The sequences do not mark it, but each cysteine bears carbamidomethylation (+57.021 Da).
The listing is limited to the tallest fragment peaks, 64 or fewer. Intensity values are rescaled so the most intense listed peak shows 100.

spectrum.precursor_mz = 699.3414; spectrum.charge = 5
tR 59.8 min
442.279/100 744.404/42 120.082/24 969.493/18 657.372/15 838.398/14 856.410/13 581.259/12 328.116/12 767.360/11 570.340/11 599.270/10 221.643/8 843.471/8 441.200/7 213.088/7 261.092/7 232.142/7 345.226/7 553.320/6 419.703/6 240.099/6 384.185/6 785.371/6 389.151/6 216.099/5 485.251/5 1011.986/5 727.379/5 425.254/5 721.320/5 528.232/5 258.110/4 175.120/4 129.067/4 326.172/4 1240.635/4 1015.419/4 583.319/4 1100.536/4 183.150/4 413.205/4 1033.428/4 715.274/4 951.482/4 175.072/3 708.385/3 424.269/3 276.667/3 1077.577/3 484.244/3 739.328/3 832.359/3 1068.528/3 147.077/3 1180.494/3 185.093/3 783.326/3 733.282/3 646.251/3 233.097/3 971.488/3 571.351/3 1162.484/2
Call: DPDLSAVSALMEQINSVSEHEYSFVSSQPLGR (99%)
PTMs: none | Molecular formula: C150H234N40O54S | Monoisotopic mass: 3491.6515 Da | Precursor mass error: +5.5 ppm | Share of listed intensity explained: 84% | From protein: Deoxyribonuclease-1-like 2 (DNASE1L2, Q92874) | Residues: 63-94 | Taxon: Homo sapiens
Identified fragments: F immonium 120.082 | int(SS-CO) 147.077 | int(SS) 175.072 | y1 175.120 | a2 185.093 | b2 213.088 | int(SQ) 216.099 | y4^2 221.643 | y2 232.142 | int(ME-CO) 233.097 | int(EQ-H2O) 240.099 | int(EQ) 258.110 | int(ME) 261.092 | int(PDL) 326.172 | b3 328.116 | y3 345.226 | int(MEQ) 389.151 | a4 413.205 | y4-H2O 424.269 | y4-NH3 425.254 | b4 441.200 | y4 442.279 | int(PDLSA) 484.244 | b5 528.232 | y5 570.340 | b6-H2O 581.259 | b6 599.270 | y6 657.372 | y7-NH3 727.379 | y7 744.404 | b8-H2O 767.360 | b8 785.371 | b9-H2O 838.398 | y8 843.471 | b9 856.410 | b10-H2O 951.482 | b10 969.493 | y18^2 1011.986 | y19^2 1068.528 | y10 1077.577 | b11 1100.536 | y11 1240.635

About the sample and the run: This sample is of Homo sapiens origin. Peptides were produced with trypsin as the protease. Precursor fragmentation: HCD.